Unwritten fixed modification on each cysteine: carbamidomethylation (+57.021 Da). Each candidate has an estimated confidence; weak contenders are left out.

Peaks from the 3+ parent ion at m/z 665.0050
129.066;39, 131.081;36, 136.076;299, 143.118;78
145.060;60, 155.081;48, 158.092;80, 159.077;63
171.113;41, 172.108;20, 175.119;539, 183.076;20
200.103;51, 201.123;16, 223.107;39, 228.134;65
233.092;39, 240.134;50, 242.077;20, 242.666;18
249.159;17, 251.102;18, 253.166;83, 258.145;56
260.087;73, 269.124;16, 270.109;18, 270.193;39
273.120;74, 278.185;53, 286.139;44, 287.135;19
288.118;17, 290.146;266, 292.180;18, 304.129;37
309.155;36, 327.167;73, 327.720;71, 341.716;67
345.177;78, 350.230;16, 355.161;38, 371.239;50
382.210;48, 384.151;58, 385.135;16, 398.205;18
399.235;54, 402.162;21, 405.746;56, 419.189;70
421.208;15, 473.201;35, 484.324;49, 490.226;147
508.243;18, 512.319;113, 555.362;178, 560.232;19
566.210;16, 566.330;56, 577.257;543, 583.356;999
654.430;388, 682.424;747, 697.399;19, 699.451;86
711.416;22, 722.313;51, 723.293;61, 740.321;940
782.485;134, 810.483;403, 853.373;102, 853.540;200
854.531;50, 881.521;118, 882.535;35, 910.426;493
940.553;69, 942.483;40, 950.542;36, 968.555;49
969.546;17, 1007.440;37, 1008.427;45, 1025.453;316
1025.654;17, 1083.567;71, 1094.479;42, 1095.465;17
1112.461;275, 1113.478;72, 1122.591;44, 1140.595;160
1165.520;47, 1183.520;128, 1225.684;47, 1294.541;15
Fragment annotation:
175.119  y1 +R
290.146  y2 +D
419.189  y3 +E
490.226  y4 +A
577.257  y5 +S
740.321  y6 +Y
910.426  y8 +GI
1025.453  y9 +N(deam)
1183.520  y11 +AS
270.193  b2 +IR
399.235  b3 +E
512.319  b4 +L
583.356  b5 +A
292.180  b5^2
682.424  b6 +V
341.716  b6^2
810.483  b7 +Q
405.746  b7^2
881.521  b8 +A
968.555  b9 +S
1140.595  b11 +N(deam)G
158.092  y1-NH3
273.120  y2-NH3
402.162  y3-NH3
473.201  y4-NH3
560.232  y5-NH3
722.313  y6-H2O
723.293  y6-NH3
1007.440  y9-H2O
1008.427  y9-NH3
1094.479  y10-H2O
1095.465  y10-NH3
1165.520  y11-H2O
253.166  b2-NH3
382.210  b3-NH3
566.330  b5-NH3
950.542  b9-H2O
1122.591  b11-H2O
371.239  a3
484.324  a4
555.362  a5
654.430  a6
782.485  a7
940.553  a9
131.081  internal AS-CO
143.118  internal AV-CO
159.077  internal AS
171.113  internal AV
172.108  internal QA-CO
200.103  internal QA
223.107  internal YS-CO
228.134  internal VQ
233.092  internal YS-H2O
242.077  internal SN(deam)G-H2O
251.102  internal YS
260.087  internal SN(deam)G
269.124  internal QAS-H2O
270.109  internal SAE-H2O
286.139  internal N(deam)GI
287.135  internal QAS
288.118  internal SAE
421.208  internal GIYS
136.076  Imm-Y
ID: IRELAVQASN(deam)GIYSAEDR
Reliability: high
PTMs: deamidation on N10
Theoretical neutral mass: 1991.9912 Da
Bond coverage: 16 of 17
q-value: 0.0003
Protein match: Flagellin (TDE_1477, Q73MN1)
Location: 90-107
Organism: Treponema denticola

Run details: Taxonomy: Treponema denticola ATCC 35405. Sample conditions: strain: ATCC 35405. Protease for the digest: trypsin. Acquired on Q Exactive.